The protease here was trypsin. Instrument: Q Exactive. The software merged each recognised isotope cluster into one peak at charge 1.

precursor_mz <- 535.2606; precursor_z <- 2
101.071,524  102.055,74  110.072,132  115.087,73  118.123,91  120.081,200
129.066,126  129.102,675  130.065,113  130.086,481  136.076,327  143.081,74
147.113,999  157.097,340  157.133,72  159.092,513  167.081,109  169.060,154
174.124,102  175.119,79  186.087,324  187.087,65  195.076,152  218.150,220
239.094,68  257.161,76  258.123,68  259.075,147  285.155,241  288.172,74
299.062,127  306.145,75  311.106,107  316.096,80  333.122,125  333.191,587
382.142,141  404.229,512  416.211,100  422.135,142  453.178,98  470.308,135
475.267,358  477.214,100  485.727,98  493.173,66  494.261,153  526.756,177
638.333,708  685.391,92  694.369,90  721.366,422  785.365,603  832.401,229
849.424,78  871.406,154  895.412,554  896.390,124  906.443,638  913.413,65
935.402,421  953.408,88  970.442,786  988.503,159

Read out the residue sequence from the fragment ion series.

The neutral mass calculated from the precursor m/z 535.2606 and charge 2+ is 1068.507 Da.

y-ion series, C-terminus onward, starting at 19.018 (water plus a proton):
y1 147.113: +128.095 = K
y2 333.191: +186.078 = W
y3 404.229: +71.038 = A
y4 475.267: +71.038 = A
y5 638.333: +163.066 = Y
y6 785.365: +147.032 = M(+15.99)
y7 913.413: +128.048 = Q
y8 970.442: +57.029 = G
Subtracting the last y ion from MH+: 99.07 = V

Series: b; read from: N-terminus; start: a proton (1.007):
b ion 157.097: +156.090 = a gap (could be R, or G + V, in either order)
b ion 285.155: +128.058 = Q

The peptide that matches is VGQM(ox)YAAWK, with a calculated mass of 1068.506 Da.

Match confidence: 99%
Annotated peaks: 147.113 [y1], 333.191 [y2], 404.229 [y3], 475.267 [y4], 638.333 [y5], 785.365 [y6], 913.413 [y7], 970.442 [y8], 485.727 [y8++], 157.097 [b2], 285.155 [b3], 130.086 [y1-NH3], 721.366 [y6-CH4SO], 849.424 [y7-CH4SO], 896.390 [y7-NH3], 906.443 [y8-CH4SO], 953.408 [y8-NH3], 477.214 [y8-NH3++], 129.102 [a2], 257.161 [a3], 115.087 [internal AA-CO], 143.081 [internal AA], 186.087 [internal GQ], 258.123 [internal AW], 306.145 [internal YAA], 311.106 [internal M(ox)Y], 333.122 [internal GQM(ox)], 382.142 [internal M(ox)YA], 453.178 [internal M(ox)YAA], 101.071 [immonium Q], 136.076 [immonium Y], 159.092 [immonium W]